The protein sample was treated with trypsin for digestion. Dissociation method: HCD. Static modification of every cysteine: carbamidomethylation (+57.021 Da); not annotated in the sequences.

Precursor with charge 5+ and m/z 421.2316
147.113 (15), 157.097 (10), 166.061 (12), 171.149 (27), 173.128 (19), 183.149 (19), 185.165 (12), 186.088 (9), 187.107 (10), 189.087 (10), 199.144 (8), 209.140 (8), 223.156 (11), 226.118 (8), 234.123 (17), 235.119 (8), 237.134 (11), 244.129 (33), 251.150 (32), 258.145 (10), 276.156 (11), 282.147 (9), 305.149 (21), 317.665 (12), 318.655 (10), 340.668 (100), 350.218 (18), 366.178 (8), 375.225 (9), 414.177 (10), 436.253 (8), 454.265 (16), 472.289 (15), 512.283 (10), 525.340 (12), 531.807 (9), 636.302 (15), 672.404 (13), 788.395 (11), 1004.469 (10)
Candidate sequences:
1) VVLHPIKDVPSEFEHVEK, probability 90%
Modified residues: none
Chemical formula: C97H152N24O28
Calculated mass: 2101.1208 Da
Precursor mass error: +0.4 ppm
Bond coverage: 7 of 17
Neutral mass: 2101.122 Da
Annotated peaks: 147.113 (y1), 171.149 (a2), 199.144 (b2), 258.145 (y2-H2O), 276.156 (y2), 375.225 (y3), 512.283 (y4), 788.395 (y6), 1004.469 (y8)